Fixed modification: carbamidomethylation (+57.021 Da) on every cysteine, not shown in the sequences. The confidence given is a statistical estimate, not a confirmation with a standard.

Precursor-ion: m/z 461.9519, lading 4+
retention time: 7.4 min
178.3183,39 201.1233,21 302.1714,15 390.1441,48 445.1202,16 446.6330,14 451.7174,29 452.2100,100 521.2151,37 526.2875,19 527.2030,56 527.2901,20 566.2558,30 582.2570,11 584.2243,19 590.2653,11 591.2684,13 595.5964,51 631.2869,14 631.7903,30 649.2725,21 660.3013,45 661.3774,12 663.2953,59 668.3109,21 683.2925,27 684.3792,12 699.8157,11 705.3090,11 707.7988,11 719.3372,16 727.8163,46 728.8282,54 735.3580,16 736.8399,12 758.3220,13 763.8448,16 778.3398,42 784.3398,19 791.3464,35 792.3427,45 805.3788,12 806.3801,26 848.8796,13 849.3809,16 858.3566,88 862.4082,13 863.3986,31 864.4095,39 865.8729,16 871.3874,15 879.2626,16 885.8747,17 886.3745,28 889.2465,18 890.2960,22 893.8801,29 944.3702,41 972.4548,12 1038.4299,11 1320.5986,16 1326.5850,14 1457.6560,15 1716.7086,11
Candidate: DPCHGVTCRPQETCK (99%)
Modified residues: only the fixed ones | Monoisotopic mass: 1843.7764 Da | Protein: IgGFc-binding protein (FCGBP, Q9Y6R7) | Taxon: Homo sapiens | Neutral mass: 1843.778 Da | Order not shown by the fragments: D1-C3, R9-P10
Peaks accounted for:
178.3183,39(n/a) 201.1233,21(int(VT)) 302.1714,15(n/a) 390.1441,48(c(3)) 445.1202,16(n/a) 446.6330,14(n/a) 451.7174,29(z(7)++) 452.2100,100(n/a) 521.2151,37(z(4)) 526.2875,19(n/a) 527.2030,56(c(4)) 527.2901,20(n/a) 566.2558,30(n/a) 582.2570,11(z(9)++) 584.2243,19(c(5)) 590.2653,11(y(9)++) 591.2684,13(n/a) 595.5964,51(n/a) 631.2869,14(y(10)-NH3++) 631.7903,30(z(10)++) 649.2725,21(z(5)) 660.3013,45(z(11)++) 661.3774,12(n/a) 663.2953,59(c(11)++) 668.3109,21(y(11)++) 683.2925,27(c(6)) 684.3792,12(n/a) 699.8157,11(n/a) 705.3090,11(n/a) 707.7988,11(n/a) 719.3372,16(n/a) 727.8163,46(c(12)++) 728.8282,54(z(12)++) 735.3580,16(n/a) 736.8399,12(y(12)++) 758.3220,13(n/a) 763.8448,16(n/a) 778.3398,42(c(13)++) 784.3398,19(c(7)) 791.3464,35(n/a) 792.3427,45(n/a) 805.3788,12(n/a) 806.3801,26(n/a) 848.8796,13(n/a) 849.3809,16(n/a) 858.3566,88(c(14)++) 862.4082,13(n/a) 863.3986,31(n/a) 864.4095,39(n/a) 865.8729,16(n/a) 871.3874,15(n/a) 879.2626,16(n/a) 885.8747,17(n/a) 886.3745,28(n/a) 889.2465,18(n/a) 890.2960,22(n/a) 893.8801,29(n/a) 944.3702,41(c(8)) 972.4548,12(n/a) 1038.4299,11(n/a) 1320.5986,16(z(11)+H) 1326.5850,14(n/a) 1457.6560,15(z(12)+H) 1716.7086,11(n/a)

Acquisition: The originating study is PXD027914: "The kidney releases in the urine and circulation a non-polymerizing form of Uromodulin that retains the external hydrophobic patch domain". The biological source of the sample is Homo sapiens. The sample: method: Orbitrap Fusion Lumos, trypsin digest, EThcD. The peptides result from digestion with trypsin. Precursor fragmentation: EThcD.